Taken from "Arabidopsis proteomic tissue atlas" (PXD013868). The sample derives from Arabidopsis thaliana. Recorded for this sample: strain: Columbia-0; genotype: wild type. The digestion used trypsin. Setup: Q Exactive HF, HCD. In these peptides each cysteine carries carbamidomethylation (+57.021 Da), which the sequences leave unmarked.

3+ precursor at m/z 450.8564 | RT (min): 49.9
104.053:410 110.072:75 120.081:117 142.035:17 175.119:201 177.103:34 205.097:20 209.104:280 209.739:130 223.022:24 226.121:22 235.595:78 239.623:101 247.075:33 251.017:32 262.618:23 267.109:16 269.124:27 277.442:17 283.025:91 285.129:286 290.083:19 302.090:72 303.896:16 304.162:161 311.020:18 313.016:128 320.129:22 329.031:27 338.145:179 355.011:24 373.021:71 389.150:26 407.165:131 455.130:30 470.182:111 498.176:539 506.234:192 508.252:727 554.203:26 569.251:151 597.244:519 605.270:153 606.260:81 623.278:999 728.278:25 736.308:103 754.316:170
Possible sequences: {"AHECVMDGFER": 0.99}
PTMs: only the fixed ones; Formula: C55H83N17O19S2; Theoretical neutral mass: 1349.5493 Da; Error: -1.4 ppm; Bond coverage: 9 of 10; Neutral mass: 1349.547 Da; Order taken from the database: A1-H2
Fragment annotation:
104.053 410 imm. M
110.072 75 imm. H
120.081 117 imm. F
142.035 17 ?
175.119 201 y1
177.103 34 internal-GF-CO
205.097 20 internal-GF
209.104 280 b2
209.739 130 ?
223.022 24 ?
226.121 22 y3²⁺
235.595 78 ?
239.623 101 ?
247.075 33 internal-MD
251.017 32 ?
262.618 23 ?
267.109 16 internal-HE
269.124 27 ?
277.442 17 ?
283.025 91 ?
285.129 286 ?
290.083 19 internal-EC
302.090 72 ?
303.896 16 ?
304.162 161 y2
311.020 18 ?
313.016 128 ?
320.129 22 ?
329.031 27 ?
338.145 179 b3
355.011 24 ?
373.021 71 ?
389.150 26 internal-ECV
407.165 131 ?
455.130 30 ?
470.182 111 a4
498.176 539 b4
506.234 192 ?
508.252 727 y4
554.203 26 ?
569.251 151 a5
597.244 519 b5
605.270 153 y5-H2O
606.260 81 ?
623.278 999 y5
728.278 25 b6
736.308 103 y6-H2O
754.316 170 y6